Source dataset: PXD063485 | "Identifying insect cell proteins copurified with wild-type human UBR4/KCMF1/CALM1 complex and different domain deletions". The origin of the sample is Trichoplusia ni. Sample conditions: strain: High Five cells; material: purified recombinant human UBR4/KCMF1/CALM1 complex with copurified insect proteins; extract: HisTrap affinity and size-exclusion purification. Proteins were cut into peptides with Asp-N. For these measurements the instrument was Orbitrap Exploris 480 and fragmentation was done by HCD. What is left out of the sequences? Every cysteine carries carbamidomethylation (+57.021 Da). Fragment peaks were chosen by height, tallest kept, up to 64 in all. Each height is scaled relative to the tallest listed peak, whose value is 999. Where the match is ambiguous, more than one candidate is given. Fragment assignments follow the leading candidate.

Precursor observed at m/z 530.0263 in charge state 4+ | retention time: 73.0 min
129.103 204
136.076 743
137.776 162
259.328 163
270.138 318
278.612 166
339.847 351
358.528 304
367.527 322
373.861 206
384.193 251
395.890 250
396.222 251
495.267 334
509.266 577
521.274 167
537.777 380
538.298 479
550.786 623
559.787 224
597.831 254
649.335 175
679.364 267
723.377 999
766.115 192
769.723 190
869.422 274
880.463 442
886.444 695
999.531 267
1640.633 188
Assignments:
ion	m/z
y4	538.298
y6 +GQ	723.377
y7 +Y	886.444
y8 +L	999.531
y9++ +T	550.786
b7++	384.193
b8 +L	880.463
b9++ +H	509.266
b9+++	339.847
b10++ +T	559.787
y4-NH3	521.274
y5-NH3	649.335
y7-NH3	869.422
imm Y	136.076
Suggested sequence: DRTGHSLLHTLYGQSLRY (high, 90%)
Modifications: none
Formula: C93H145N29O28
Monoisotopic mass: 2116.0814 Da
Precursor mass error: -2.5 ppm
Backbone bonds with an ion: 7 of 17
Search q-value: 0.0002